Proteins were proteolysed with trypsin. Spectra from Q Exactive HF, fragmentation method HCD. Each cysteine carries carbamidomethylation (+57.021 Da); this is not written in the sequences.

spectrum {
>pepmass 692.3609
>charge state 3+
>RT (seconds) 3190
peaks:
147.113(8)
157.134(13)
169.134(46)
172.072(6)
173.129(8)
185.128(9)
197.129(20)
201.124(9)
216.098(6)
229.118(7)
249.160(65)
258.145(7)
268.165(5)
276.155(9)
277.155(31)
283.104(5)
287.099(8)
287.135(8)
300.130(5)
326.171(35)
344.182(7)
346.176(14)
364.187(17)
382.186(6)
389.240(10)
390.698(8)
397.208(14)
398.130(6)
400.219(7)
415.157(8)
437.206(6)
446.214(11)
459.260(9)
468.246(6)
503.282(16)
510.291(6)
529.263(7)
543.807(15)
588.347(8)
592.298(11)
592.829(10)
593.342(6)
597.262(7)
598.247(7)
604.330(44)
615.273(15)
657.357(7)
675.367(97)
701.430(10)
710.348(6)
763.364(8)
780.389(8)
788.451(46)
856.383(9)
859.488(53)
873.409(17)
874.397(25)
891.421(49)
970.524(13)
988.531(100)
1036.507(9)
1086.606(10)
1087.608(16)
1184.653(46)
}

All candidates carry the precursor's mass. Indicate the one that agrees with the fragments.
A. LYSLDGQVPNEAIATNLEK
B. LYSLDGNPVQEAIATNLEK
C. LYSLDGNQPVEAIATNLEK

Option C: LYSLDGNQPVEAIATNLEK.

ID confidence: near certain
Fragment annotation: 147.113 [y1], 276.155 [y2], 389.240 [y3], 503.282 [y4], 604.330 [y5], 675.367 [y6], 788.451 [y7], 859.488 [y8], 988.531 [y9], 1087.608 [y10], 1184.653 [y11], 592.829 [y11^2], 277.155 [b2], 364.187 [b3], 592.298 [b5], 763.364 [b7], 891.421 [b8], 258.145 [y2-18], 657.357 [y6-18], 970.524 [y9-18], 346.176 [b3-18], 459.260 [b4-18], 873.409 [b8-18], 874.397 [b8-17], 249.160 [a2], 157.134 [AI-28 internal], 169.134 [PV-28 internal], 172.072 [GN internal], 173.129 [SL-28 internal], 185.128 [AI internal], 197.129 [PV internal], 201.124 [SL internal], 216.098 [TN internal], 229.118 [LD internal], 287.099 [DGN internal], 287.135 [ATN internal], 300.130 [GNQ internal], 326.171 [PVE internal], 397.208 [PVEA internal], 400.219 [IATN internal], 415.157 [DGNQ internal], 510.291 [PVEAI internal]